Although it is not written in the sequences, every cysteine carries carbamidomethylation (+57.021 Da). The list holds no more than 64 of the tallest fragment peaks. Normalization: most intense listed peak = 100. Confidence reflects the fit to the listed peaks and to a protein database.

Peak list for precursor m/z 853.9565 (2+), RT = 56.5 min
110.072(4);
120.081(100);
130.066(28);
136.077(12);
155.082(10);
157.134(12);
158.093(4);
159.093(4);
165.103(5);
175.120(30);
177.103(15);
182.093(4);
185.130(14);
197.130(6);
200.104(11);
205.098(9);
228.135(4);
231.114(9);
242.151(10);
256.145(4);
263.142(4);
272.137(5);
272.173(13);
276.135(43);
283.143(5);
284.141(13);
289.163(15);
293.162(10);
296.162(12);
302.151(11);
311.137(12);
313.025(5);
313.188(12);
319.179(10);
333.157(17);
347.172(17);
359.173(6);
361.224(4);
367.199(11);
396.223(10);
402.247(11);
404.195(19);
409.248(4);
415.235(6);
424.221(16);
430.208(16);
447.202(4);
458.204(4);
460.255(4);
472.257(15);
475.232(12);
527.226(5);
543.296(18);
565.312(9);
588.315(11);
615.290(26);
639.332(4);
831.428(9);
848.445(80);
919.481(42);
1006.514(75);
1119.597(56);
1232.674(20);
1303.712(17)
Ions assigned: 175.120 y1 | 289.163 y2 | 402.247 y3 | 565.312 y4 | 848.445 y6 | 919.481 y7 | 1006.514 y8 | 1119.597 y9 | 1232.674 y10 | 1303.712 y11 | 158.093 y1-NH3 | 272.137 y2-NH3 | 157.134 internal AL-CO | 185.130 internal AL | 228.135 internal LN | 256.145 internal PW-CO | 284.141 internal PW | 447.202 internal PWY | 120.081 immonium F | 136.077 immonium Y | 159.093 immonium W
Peptide: [Carbamyl]-GFRALLSAPWYLNR, probability 90%
Formula: C80H119N23O19
Calculated mass: 1705.9053 Da
Precursor mass error: -4.0 ppm
Matched intensity: 53%
Protein match: Beta-hexosaminidase subunit alpha (HEXA, P06865)
Position in protein: 411-424
Taxon: Homo sapiens
Measured neutral mass: 1705.898 Da

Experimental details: The sample analysed here came from Homo sapiens. The technique used to fragment the peptides was HCD.